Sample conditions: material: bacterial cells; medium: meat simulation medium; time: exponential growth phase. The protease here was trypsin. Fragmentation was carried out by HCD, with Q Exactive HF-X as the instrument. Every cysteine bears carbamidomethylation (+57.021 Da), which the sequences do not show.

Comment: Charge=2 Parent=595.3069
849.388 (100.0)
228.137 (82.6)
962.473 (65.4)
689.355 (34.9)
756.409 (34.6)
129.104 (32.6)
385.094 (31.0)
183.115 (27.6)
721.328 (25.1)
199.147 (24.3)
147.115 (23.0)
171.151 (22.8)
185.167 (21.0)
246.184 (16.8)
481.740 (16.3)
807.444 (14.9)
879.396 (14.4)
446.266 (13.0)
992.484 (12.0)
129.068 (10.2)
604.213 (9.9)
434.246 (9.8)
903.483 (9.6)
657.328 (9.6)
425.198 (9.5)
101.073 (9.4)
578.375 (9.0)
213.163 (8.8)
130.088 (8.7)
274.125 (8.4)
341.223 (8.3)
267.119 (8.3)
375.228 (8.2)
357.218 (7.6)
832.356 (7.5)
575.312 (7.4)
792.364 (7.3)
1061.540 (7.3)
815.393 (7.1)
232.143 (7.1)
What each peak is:
m/z 147.115: y1 +K
m/z 246.184: y2 +V
m/z 375.228: y3 +E
m/z 446.266: y4 +A
m/z 575.312: y5 +E
m/z 689.355: y6 +N
m/z 849.388: y7 +C
m/z 425.198: y7^2
m/z 962.473: y8 +L
m/z 481.740: y8^2
m/z 1061.540: y9 +V
m/z 129.068: b2 +GA
m/z 228.137: b3 +V
m/z 341.223: b4 +L
m/z 129.104: y1-H2O
m/z 130.088: y1-NH3
m/z 357.218: y3-H2O
m/z 832.356: y7-NH3
m/z 101.073: a2
m/z 185.167: int VL-CO
m/z 213.163: int VL
m/z 274.125: int LC
Hits:
1. GAVLCNEAEVK [confident, 99%]
Modifications: only the fixed ones | Calculated mass: 1188.5809 Da | Precursor mass error: +15.4 ppm | Matched intensity: 64% | Precursor neutral mass: 1188.599 Da | Residues the ladder does not order: G1-A2
Likely interfering peptide: VVISAPASGDM(+15.99)K [z=2] - b2 199.147, y7 721.328, y8 792.364, y9 879.396, y10 992.484